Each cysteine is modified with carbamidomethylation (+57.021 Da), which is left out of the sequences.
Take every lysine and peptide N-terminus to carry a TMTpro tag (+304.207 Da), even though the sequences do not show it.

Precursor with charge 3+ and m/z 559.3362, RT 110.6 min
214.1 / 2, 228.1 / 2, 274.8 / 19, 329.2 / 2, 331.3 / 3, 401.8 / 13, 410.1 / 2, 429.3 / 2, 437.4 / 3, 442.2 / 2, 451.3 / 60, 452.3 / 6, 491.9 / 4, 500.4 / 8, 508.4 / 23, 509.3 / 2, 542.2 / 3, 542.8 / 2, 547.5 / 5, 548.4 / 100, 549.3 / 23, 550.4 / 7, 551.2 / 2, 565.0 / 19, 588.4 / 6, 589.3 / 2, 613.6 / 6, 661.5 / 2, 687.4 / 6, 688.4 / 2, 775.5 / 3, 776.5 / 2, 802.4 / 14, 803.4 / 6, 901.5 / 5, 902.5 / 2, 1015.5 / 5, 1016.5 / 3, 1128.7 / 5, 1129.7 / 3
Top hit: GPEVDVNLPK
Probability: 99%
PTMs: only the fixed ones
Formula: C63[13C]14H128N14[15N]4O22
Theoretical neutral mass: 1674.9802 Da
Share of listed intensity explained: 88%
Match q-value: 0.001
Species: Homo sapiens
Observed mass: 1674.987 Da
Termini: one end was not made by the enzyme
Marked peaks: 274.8 -> y2^2, 331.3 -> y3^2, 401.8 -> b5^2, 451.3 -> y1, 452.3 -> y1 isotope, 508.4 -> b7^2, 548.4 -> y2, 549.3 -> y2 isotope, 565.0 -> b8^2, 588.4 -> b3, 589.3 -> b3 isotope, 613.6 -> b9^2, 661.5 -> y3, 687.4 -> b4, 688.4 -> b4 isotope, 775.5 -> y4, 776.5 -> y4 isotope, 802.4 -> b5, 803.4 -> b5 isotope, 901.5 -> b6, 902.5 -> b6 isotope, 1015.5 -> b7, 1016.5 -> b7 isotope, 1128.7 -> b8, 1129.7 -> b8 isotope

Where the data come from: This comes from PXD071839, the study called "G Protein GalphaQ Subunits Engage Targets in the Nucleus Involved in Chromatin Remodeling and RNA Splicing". The biological material was derived from Homo sapiens. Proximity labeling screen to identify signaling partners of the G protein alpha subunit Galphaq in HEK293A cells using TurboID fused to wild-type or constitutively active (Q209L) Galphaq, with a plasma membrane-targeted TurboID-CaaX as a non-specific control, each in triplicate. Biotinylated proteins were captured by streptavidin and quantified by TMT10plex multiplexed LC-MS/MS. The sample: strain: HEK293A; material: cells; extract: streptavidin pulldown of biotinylated proteins; multiplexed conditions: Galphaq(Q209L)-TurboID, Galphaq(wild type)-TurboID, TurboID-CaaX control. Enzyme: trypsin. Which instrument and fragmentation? Orbitrap Fusion and CID. Fragment masses are of low resolution, good to about 0.5 m/z.